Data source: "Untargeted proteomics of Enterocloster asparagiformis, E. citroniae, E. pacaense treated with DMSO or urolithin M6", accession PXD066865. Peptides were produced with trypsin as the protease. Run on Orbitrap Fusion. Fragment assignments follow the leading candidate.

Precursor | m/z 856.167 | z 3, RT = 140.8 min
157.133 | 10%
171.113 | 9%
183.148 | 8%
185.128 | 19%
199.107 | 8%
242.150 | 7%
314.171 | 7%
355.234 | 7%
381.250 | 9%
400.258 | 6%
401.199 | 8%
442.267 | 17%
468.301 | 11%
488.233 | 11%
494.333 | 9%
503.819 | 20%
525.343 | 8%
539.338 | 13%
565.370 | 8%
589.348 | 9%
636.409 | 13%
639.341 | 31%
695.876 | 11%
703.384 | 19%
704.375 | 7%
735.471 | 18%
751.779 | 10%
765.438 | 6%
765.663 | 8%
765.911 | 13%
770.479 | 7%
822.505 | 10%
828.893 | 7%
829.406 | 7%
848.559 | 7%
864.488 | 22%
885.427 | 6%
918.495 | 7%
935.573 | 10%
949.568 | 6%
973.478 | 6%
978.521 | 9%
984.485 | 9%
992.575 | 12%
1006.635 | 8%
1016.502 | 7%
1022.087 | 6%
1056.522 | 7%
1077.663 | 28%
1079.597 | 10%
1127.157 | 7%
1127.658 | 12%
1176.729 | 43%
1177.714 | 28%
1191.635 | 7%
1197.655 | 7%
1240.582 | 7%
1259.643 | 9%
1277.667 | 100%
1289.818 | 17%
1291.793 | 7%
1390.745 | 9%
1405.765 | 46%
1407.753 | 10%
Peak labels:
  1277.667 y12
  1176.729 b12
  639.341 y12++
  1077.663 b11
  864.488 y8
  503.819 b10++
  185.128 internal IA
  735.471 b15-H2O++
  442.267 b4
  1289.818 b13
  636.409 b13-H2O++
  539.338 b11++
  1127.658 y22++
  468.301 b9++
  695.876 y13++
  157.133 internal IA-CO
  822.505 b8
  1390.745 y13
  978.521 y9
  494.333 internal PIGLI
  1259.643 y12-H2O
  171.113 internal IG
  381.250 internal PIGL
  565.370 internal PIGLIA
  199.107 internal PT
  1006.635 b10
  242.150 internal AAV
  314.171 internal IAE
  355.234 internal GLIA
Possible sequences:
  KIAEPIGLIAAVIPTTNPTSTAIFK	0.90
Formula: C119H200N28O34; Explained intensity: 59%; Backbone bonds with an ion: 10 of 24; Measured neutral mass: 2565.479 Da; Order not fixed by the main ion series: K1-A3, P5-L8, P14-T16, P18-K25